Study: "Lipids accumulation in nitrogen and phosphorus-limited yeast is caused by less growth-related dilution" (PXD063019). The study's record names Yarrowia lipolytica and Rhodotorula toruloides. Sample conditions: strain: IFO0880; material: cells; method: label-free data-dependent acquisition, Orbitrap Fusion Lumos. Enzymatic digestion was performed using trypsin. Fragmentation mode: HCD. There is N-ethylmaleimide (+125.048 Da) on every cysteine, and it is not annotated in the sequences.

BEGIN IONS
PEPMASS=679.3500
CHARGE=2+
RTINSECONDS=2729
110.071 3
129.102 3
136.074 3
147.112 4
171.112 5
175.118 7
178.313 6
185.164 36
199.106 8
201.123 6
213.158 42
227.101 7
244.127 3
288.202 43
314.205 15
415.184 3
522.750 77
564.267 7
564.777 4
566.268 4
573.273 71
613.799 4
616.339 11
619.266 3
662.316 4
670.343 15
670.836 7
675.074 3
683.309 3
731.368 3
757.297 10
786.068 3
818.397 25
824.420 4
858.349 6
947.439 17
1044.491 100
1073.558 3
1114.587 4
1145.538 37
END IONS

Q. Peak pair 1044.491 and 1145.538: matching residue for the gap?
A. The residue matching the gap of 101.047 is threonine (T), residue mass 101.048.

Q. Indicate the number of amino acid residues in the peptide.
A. 12 residues.

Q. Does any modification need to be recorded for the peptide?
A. None to report.

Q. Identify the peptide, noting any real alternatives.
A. LVTPESDNVDLR
Certainty: 99%

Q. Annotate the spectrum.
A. 175.118 is y1; 288.202 is y2; 616.339 is y5; 731.368 is y6; 818.397 is y7; 947.439 is y8; 1044.491 is y9; 522.750 is y9++; 1145.538 is y10; 573.273 is y10++; 213.158 is b2; 314.205 is b3; 564.267 is y10-H2O++; 613.799 is y11-H2O++; 185.164 is a2; 670.343 is p-H2O++; 670.836 is p-NH3++; 171.112 is internal TP-CO; 199.106 is internal TP; 201.123 is internal VT; 227.101 is internal PE; 415.184 is internal TPES

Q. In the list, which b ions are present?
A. b2 and b3.

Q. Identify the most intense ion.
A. For m/z 1044.491, the assignment is y9: the last 9 residues (PESDNVDLR), charge 1+.

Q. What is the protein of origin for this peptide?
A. T-complex protein 1 subunit delta (AAT19DRAFT_15258, A0A2T0A6P3, Rhodotorula toruloides), residues 193 to 204 (not unique: other genes encoding it, 3).